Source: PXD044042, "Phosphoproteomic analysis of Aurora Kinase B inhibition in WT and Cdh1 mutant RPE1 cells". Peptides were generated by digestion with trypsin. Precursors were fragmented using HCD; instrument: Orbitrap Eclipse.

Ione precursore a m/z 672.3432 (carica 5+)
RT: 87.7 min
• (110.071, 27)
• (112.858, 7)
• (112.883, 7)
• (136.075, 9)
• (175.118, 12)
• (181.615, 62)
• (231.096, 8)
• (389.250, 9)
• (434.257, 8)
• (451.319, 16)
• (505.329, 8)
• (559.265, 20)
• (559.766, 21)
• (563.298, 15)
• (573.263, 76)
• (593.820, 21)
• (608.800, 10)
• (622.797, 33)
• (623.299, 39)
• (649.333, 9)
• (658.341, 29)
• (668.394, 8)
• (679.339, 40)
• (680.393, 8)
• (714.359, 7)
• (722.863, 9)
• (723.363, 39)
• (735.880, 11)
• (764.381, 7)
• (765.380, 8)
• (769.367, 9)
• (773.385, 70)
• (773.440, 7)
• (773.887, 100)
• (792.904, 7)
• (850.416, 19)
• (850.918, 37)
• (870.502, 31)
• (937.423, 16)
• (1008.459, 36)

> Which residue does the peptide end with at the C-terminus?
The residue is arginine (R).

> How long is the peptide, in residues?
A total of 26 residues.

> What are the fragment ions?
y1	175.118
y3	389.250
y8	870.502
y10++	593.820
y11++	658.341
y12++	722.863
y13++	773.385
b1	434.257
b2	563.298
b5	937.423
b6	1008.459
b7++	573.263
b8++	622.797
b9++	679.339
b10++	735.880
b11++	792.904
b12++	850.416
y11-H2O++	649.333
y13-H2O++	764.381
TE internal	231.096
H immonium	110.071
b8++ 13C	623.299
y13++ 13C	773.887
b12++ 13C	850.918

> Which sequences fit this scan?
[+304.2071]-EEMQDAHVILNDITEEC[+57.0215]RPPSSLITR (99%)

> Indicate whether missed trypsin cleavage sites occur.
Missed cleavages: none.

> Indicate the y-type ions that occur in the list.
y1, y3, y8, y10, y11, y12 and y13.

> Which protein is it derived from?
Integrin-linked kinase-associated serine/threonine phosphatase 2C (ILKAP, Q9H0C8), residues 119 to 144.